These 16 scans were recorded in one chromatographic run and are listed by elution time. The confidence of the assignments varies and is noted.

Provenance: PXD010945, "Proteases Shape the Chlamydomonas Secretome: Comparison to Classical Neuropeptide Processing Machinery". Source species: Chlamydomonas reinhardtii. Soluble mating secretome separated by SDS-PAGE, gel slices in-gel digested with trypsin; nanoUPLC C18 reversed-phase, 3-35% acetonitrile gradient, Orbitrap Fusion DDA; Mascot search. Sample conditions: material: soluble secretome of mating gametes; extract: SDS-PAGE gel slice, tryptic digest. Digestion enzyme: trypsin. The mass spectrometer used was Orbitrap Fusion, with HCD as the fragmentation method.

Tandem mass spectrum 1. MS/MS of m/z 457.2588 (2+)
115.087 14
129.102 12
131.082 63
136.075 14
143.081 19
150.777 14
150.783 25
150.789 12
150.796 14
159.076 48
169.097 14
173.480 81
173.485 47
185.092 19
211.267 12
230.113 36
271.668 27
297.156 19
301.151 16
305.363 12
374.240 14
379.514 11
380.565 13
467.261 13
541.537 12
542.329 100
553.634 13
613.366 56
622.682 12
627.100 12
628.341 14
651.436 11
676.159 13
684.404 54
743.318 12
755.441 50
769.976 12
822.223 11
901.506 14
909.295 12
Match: SAAAAPAGAVK 99%
Calculated monoisotopic mass: 912.5029 Da
Error: +0.2 ppm
Species: Chlamydomonas reinhardtii
Measured neutral mass: 912.503 Da
Residues the ladder does not order: S1-A2, P6-A7, G8-K11
Fragment annotation: 542.33: y6, 131.08: a2, 613.37: y7, 684.40: y8, 755.44: y9, 159.08: b2, 230.11: b3, 271.67: y6(2+), 297.16: int. APAG, 143.08: int. AA, 301.15: b4, 374.24: y4, 169.10: int. AP, 115.09: int. AA-28, 129.10: y1-18

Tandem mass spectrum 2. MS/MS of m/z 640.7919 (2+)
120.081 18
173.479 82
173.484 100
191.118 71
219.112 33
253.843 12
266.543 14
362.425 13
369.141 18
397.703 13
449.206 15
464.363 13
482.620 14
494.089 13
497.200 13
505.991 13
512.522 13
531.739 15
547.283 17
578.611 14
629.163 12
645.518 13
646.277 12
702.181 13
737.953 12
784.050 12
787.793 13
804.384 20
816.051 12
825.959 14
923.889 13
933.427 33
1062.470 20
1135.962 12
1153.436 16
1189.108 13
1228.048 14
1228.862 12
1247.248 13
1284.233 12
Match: AFEEQESQANK 90%
Calculated monoisotopic mass: 1279.5681 Da
Error: +0.9 ppm
Species: Chlamydomonas reinhardtii
Measured neutral mass: 1279.569 Da
Residues the ladder does not order: A1-F2, Q5-E6, S7-K11
Fragment annotation: 191.12: a2, 933.43: y8, 219.11: b2, 1062.47: y9, 804.38: y7, 120.08: Imm-F, 547.28: y5, 531.74: y9(2+)

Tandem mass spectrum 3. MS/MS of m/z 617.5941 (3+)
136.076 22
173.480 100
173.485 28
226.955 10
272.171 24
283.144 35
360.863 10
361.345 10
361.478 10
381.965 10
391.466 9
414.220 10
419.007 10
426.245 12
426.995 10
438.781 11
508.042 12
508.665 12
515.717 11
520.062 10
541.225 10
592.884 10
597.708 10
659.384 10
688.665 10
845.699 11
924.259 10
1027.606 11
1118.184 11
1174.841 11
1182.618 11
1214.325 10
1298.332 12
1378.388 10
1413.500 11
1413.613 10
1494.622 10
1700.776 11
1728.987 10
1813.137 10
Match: YFTETQENSNM(ox)M(ox)APR 60%
Measured neutral mass: 1849.760 Da
Fragment annotation: 283.14: a2, 272.17: y2, 136.08: Imm-Y, 426.25: y4-64, 541.23: b4

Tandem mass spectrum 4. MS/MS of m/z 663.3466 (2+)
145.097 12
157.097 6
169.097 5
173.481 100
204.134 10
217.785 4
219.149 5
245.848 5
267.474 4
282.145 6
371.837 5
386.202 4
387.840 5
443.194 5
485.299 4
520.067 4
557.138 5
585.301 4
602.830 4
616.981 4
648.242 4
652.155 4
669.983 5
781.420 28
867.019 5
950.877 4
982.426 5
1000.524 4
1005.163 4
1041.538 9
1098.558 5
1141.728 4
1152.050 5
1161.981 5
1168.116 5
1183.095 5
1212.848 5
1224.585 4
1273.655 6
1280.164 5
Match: VGAGPYPTEIHGK 90%
Calculated monoisotopic mass: 1324.6776 Da
Error: +0.8 ppm
Species: Chlamydomonas reinhardtii
Measured neutral mass: 1324.679 Da
Residues the ladder does not order: V1-G2, P5-Y6, P7-H11, G12-K13
Fragment annotation: 781.42: y7, 204.13: y2, 1041.54: y9, 157.10: b2, 1098.56: y10, 585.30: y11(2+)

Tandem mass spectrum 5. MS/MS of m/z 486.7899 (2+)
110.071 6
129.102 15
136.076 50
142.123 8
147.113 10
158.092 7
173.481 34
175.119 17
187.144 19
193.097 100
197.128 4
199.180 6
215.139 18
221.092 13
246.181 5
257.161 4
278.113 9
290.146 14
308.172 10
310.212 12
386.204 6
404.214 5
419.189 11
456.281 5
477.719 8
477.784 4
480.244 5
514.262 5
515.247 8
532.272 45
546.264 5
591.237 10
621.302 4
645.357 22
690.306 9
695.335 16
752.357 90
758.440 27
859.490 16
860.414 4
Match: LTIIQEQK 99%
Calculated monoisotopic mass: 971.5651 Da
Error: +0.1 ppm
Species: Chlamydomonas reinhardtii
Measured neutral mass: 971.565 Da
Residues the ladder does not order: E6-Q7
Fragment annotation: 532.27: y4, 758.44: y6, 645.36: y5, 187.14: a2, 215.14: b2, 859.49: y7, 129.10: y1-18, 310.21: b3-18, 147.11: y1, 515.25: y4-17, 386.20: y3-18, 404.21: y3, 514.26: y4-18, 456.28: int. TIIQ, 197.13: b2-18, 257.16: y2-18, 477.78: precursor-18(2+)
Probably mixed in: GYGYLEDR (2+), giving 175.12: y1, 221.09: b2, 278.11: b3, 290.15: y2, 419.19: y3, 695.34: y5, 752.36: y6

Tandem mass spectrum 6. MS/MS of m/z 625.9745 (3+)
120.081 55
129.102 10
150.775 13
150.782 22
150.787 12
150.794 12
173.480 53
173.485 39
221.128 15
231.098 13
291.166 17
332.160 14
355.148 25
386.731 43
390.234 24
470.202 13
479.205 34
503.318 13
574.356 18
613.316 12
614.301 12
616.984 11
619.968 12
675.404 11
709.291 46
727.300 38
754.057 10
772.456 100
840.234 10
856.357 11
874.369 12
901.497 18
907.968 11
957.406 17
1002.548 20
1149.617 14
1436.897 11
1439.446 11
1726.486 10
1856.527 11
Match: HSTDGGATFTEPTAIVSGK 99%
Calculated monoisotopic mass: 1874.9010 Da
Error: +0.3 ppm
Species: Chlamydomonas reinhardtii
Measured neutral mass: 1874.902 Da
Residues the ladder does not order: H1-T8, S17-K19
Fragment annotation: 772.46: y8, 120.08: Imm-F, 709.29: b8-18, 386.73: y8(2+), 727.30: b8, 479.21: b10-18(2+), 355.15: b8-18(2+), 390.23: y4, 1002.55: y10, 574.36: y6, 901.50: y9, 957.41: b10-18, 291.17: y3, 1149.62: y11, 231.10: int. TE, 503.32: y5, 874.37: b9, 619.97: precursor-18(3+), 675.40: y7, 856.36: b9-18, 129.10: y1-18

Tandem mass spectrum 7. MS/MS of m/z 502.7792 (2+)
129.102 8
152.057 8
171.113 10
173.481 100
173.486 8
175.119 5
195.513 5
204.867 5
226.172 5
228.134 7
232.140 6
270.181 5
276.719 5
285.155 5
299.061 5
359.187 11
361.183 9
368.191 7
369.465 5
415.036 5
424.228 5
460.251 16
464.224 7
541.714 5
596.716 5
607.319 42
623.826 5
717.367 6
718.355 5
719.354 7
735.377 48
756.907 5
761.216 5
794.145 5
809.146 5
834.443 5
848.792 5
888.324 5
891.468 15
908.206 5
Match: LGVQFVEGR 99%
Calculated monoisotopic mass: 1003.5451 Da
Error: -1.2 ppm
Species: Chlamydomonas reinhardtii
Measured neutral mass: 1003.544 Da
Residues the ladder does not order: none
Fragment annotation: 735.38: y6, 607.32: y5, 460.25: y4, 891.47: y8, 359.19: y6-18(2+), 171.11: b2, 361.18: y3, 368.19: y6(2+), 228.13: int. VQ, 232.14: y2, 717.37: y6-18, 718.36: y6-17, 175.12: y1, 285.16: int. GVQ, 834.44: y7, 270.18: b3

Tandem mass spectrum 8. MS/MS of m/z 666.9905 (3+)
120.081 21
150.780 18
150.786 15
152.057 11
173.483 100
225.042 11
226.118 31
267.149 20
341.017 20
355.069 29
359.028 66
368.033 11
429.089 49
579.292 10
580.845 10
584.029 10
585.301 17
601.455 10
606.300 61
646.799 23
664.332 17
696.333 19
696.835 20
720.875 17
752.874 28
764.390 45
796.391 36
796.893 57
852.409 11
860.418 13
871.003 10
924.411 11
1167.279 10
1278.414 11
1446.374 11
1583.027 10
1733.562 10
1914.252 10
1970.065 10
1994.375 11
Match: (pyro)-QAPQSLVRPGIDTEDSM(ox)R 90%
Calculated monoisotopic mass: 1997.9477 Da
Error: +1.0 ppm
Species: Chlamydomonas reinhardtii
Measured neutral mass: 1997.950 Da
Residues the ladder does not order: Q1-A2, R8-R18
Fragment annotation: 606.30: y16(3+), 796.89: y14(2+) iso1, 764.39: y14-64(2+), 796.39: y14(2+), 752.87: y13(2+), 646.80: y11(2+), 696.84: y12(2+) iso1, 696.33: y12(2+), 664.33: y12-64(2+), 720.88: y13-64(2+), 860.42: y15(2+)

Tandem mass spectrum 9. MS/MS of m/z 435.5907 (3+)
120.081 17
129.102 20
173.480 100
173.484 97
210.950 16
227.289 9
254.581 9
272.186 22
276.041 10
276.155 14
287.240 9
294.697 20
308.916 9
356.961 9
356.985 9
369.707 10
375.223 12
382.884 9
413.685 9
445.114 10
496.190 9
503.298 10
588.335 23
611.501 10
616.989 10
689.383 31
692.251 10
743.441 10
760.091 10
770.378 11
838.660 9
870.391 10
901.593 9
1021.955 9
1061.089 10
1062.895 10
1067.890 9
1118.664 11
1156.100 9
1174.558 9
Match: LKNFLTGGVVEK 90%
Calculated monoisotopic mass: 1303.7500 Da
Error: +0.2 ppm
Species: Chlamydomonas reinhardtii
Measured neutral mass: 1303.750 Da
Residues the ladder does not order: L1-F4, G7-V9, E11-K12
Fragment annotation: 689.38: y7, 588.34: y6, 129.10: y1-18, 120.08: Imm-F, 276.16: y2, 375.22: y3, 503.30: b4

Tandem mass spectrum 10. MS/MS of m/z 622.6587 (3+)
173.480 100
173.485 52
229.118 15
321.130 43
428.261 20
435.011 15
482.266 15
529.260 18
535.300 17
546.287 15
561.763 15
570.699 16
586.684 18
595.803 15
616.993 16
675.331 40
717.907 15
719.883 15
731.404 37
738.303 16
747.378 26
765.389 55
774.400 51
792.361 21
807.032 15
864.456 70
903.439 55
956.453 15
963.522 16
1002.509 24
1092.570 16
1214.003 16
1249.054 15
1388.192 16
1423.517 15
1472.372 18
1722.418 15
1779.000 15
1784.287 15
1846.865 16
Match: AVGHAVTEVVEVEQAAEK 90%
Calculated monoisotopic mass: 1864.9531 Da
Error: +0.7 ppm
Species: Chlamydomonas reinhardtii
Measured neutral mass: 1864.954 Da
Residues the ladder does not order: A1-V6, T7-E8, Q14-K18
Fragment annotation: 864.46: b9, 765.39: b8, 903.44: y8, 774.40: y7, 675.33: y6, 747.38: b8-18, 1002.51: y9, 529.26: y5-17, 535.30: b6, 963.52: b10, 1092.57: b11, 229.12: int. EV, 546.29: y5, 482.27: b10(2+)

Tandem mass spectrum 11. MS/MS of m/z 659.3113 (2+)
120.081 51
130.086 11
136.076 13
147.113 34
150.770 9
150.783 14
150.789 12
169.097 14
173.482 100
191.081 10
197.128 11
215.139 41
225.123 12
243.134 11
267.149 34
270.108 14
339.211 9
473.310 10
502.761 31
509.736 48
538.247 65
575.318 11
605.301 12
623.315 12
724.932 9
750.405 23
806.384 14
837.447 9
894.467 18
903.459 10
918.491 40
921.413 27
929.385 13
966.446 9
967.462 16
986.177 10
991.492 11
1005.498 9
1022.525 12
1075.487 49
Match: ELGPDC(cam)AEWLK 99%
Calculated monoisotopic mass: 1316.6071 Da
Error: +0.7 ppm
Species: Chlamydomonas reinhardtii
Measured neutral mass: 1316.608 Da
Residues the ladder does not order: E1-L2, C6-A7, E8-L10
Fragment annotation: 538.25: y9(2+), 1075.49: y9, 509.74: y8(2+), 215.14: a2, 147.11: y1, 921.41: y7, 270.11: int. GPD, 806.38: y6, 225.12: b2-18, 575.32: y4, 130.09: y1-17, 243.13: b2

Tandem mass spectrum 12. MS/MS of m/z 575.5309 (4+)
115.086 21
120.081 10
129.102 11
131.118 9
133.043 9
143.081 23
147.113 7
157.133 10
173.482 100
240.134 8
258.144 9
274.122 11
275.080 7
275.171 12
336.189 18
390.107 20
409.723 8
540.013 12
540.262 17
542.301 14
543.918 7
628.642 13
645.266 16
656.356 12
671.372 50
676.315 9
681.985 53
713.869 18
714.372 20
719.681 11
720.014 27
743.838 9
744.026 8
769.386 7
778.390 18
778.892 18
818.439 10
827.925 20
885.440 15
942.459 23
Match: AALC(cam)NDVEDVEKHFPGEIQK 99%
Calculated monoisotopic mass: 2298.0950 Da
Error: -0.2 ppm
Species: Chlamydomonas reinhardtii
Measured neutral mass: 2298.094 Da
Residues the ladder does not order: V10-E11, K12-H13, P15-I18
Fragment annotation: 681.99: y17(3+), 671.37: y6, 720.01: y18(3+) iso1, 143.08: b2, 942.46: y16(2+), 115.09: a2, 390.11: int. C(cam)ND, 714.37: y12(2+) iso1, 827.93: y14(2+), 778.89: y13(2+) iso1, 713.87: y12(2+), 336.19: y6(2+), 778.39: y13(2+), 540.26: y18(4+) iso1, 645.27: b6, 885.44: y15(2+), 542.30: y9(2+), 628.64: y16(3+), 275.17: y2, 656.36: y11(2+), 540.01: y18(4+), 719.68: y18(3+), 129.10: y1-18, 274.12: int. LC(cam), 120.08: Imm-F, 818.44: y7, 258.14: y2-17, 133.04: Imm-C(cam), 409.72: y7(2+), 769.39: y13-18(2+), 275.08: int. C(cam)N, 147.11: y1

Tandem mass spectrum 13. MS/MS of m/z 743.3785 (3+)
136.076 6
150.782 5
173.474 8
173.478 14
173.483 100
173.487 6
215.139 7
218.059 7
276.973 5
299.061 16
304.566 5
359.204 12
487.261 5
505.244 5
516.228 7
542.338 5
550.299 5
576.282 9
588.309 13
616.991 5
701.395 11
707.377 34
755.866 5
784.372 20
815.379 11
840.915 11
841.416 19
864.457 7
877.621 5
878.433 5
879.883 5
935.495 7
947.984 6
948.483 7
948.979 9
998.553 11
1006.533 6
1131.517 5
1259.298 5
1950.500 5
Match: ASEVEAEVPPAAAAAYLTQPSR 90%
Calculated monoisotopic mass: 2227.1121 Da
Error: +0.7 ppm
Species: Chlamydomonas reinhardtii
Measured neutral mass: 2227.114 Da
Residues the ladder does not order: A1-E5, A6-V8, P9-A13, P20-R22
Fragment annotation: 707.38: y14(2+), 588.31: y5, 359.20: y3, 701.40: y6, 815.38: b8, 935.50: y8, 516.23: b5, 864.46: y7, 136.08: Imm-Y, 1006.53: y9, 487.26: y4

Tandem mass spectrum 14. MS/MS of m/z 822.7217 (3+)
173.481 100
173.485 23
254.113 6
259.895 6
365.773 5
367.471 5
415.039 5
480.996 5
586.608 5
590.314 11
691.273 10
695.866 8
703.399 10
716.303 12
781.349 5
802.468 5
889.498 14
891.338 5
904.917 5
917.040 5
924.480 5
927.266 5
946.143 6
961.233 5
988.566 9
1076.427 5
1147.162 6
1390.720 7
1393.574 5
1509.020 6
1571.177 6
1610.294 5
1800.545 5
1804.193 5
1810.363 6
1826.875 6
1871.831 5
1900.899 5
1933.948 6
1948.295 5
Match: GESM(ox)QAAADAQPSSMVSVIGLDSAK 90%
Calculated monoisotopic mass: 2465.1414 Da
Error: +0.8 ppm
Species: Chlamydomonas reinhardtii
Measured neutral mass: 2465.143 Da
Residues the ladder does not order: G1-A7, A8-Q11, P12-M15, G20-K25
Fragment annotation: 889.50: y9, 590.31: y6, 691.27: b7, 703.40: y7, 988.57: y10, 695.87: y14(2+), 1390.72: y14, 802.47: y8, 1076.43: b11

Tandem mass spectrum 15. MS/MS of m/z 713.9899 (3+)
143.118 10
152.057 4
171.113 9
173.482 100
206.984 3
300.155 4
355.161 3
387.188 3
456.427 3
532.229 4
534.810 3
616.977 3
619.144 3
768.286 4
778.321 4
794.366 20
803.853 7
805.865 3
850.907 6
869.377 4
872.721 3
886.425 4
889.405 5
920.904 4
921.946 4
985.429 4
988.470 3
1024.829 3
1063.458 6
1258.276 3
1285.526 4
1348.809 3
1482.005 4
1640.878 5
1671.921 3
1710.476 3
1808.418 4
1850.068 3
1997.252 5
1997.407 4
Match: VAESFGC(cam)NLVEGVMSHEM(ox)K 50%; else VAESFGC(cam)NLVEGVM(ox)SHEMK 35%
The doubt is over which residue is modified.
Species: Chlamydomonas reinhardtii
Measured neutral mass: 2138.948 Da
Fragment annotation (top candidate): 143.12: a2, 171.11: b2, 803.85: y14(2+), 1063.46: y9, 985.43: y17(2+), 778.32: y6, 920.90: y16(2+), 300.16: b3, 532.23: y9(2+), 387.19: b4

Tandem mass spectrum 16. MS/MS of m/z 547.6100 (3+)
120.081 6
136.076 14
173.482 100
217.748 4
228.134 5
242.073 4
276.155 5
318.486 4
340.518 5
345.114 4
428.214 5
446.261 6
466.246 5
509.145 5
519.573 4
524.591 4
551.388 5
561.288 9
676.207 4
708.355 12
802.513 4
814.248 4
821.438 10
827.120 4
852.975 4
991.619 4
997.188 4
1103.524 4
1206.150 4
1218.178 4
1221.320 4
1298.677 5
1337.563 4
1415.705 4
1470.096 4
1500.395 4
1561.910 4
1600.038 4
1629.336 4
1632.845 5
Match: LNAETYQLFDAVEK 99%
Calculated monoisotopic mass: 1639.8094 Da
Error: -0.7 ppm
Species: Chlamydomonas reinhardtii
Measured neutral mass: 1639.808 Da
Residues the ladder does not order: L1-N2, A3-E4, T5-Q7, A11-V12, E13-K14
Fragment annotation: 136.08: Imm-Y, 708.36: y6, 821.44: y7, 561.29: y5, 446.26: y4, 120.08: Imm-F, 466.25: y8-18(2+), 428.21: b4, 228.13: b2, 276.16: y2